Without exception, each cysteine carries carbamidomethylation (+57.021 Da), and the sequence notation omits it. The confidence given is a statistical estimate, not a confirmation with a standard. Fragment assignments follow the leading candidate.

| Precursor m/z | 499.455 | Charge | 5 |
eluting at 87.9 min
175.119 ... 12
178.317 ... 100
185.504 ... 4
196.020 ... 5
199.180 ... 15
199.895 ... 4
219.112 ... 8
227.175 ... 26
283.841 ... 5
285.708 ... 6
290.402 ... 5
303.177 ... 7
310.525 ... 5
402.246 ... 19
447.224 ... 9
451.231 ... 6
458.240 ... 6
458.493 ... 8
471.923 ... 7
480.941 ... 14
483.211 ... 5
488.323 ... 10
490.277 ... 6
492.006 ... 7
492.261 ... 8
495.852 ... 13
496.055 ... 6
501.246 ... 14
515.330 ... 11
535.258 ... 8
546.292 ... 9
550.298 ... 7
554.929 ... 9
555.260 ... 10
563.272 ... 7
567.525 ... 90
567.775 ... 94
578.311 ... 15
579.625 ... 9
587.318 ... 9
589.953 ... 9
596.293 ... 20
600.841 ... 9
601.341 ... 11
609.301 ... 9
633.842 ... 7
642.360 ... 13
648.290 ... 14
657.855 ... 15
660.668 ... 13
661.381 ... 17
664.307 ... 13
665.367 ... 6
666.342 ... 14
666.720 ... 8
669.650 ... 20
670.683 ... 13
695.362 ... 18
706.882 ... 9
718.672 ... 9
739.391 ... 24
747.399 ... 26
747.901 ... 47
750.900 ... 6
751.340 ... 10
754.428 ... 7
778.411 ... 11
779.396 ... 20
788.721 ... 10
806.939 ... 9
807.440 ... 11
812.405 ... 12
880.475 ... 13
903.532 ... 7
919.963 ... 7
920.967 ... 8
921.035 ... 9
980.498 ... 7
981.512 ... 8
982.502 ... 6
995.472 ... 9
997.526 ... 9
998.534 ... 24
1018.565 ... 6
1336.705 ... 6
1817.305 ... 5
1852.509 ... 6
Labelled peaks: 175.119: y1 +R, 501.246: y3 +YY, 664.307: y4 +Y, 751.340: y5 +S, 648.290: z4, 995.472: z7 +LFS, 447.224: z10(3+) +KES, 554.929: z13(3+) +ADH, 669.650: z16(3+) +KDT, 718.672: z17(3+) +F, 788.721: z19(3+) +IP, 227.175: b2 +LI, 633.842: b11(2+), 488.323: c4, 903.532: c8, 1018.565: c9 +D, 578.311: c10(2+) +H, 642.360: c11(2+) +K, 706.882: c12(2+) +E, 806.939: c14(2+) +SL, 880.475: c15(2+) +F, 587.318: c15(3+), 670.683: c17(3+) +SY, 779.396: c19(3+) +YY, 492.261: b9-18(2+), 199.180: a2, 495.852: p-18(5+), 496.055: p-17(5+), 555.260: z13(3+)+i, 807.440: c14(2+)+i
Candidate: LIPFKDTADHKESLFSYYYR [near certain, 99%]
PTMs: none
Chemical formula: C118H169N27O33
Share of listed intensity explained: 29%
Cleavages seen: 16 of 19

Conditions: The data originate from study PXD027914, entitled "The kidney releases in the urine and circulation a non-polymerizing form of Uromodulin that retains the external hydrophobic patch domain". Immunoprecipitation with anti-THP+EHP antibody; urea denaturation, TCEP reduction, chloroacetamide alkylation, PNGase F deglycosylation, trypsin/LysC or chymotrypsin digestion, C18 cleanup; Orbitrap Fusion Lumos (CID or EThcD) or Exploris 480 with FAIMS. Digestion of the proteins employed trypsin. Ions fragmented via EThcD.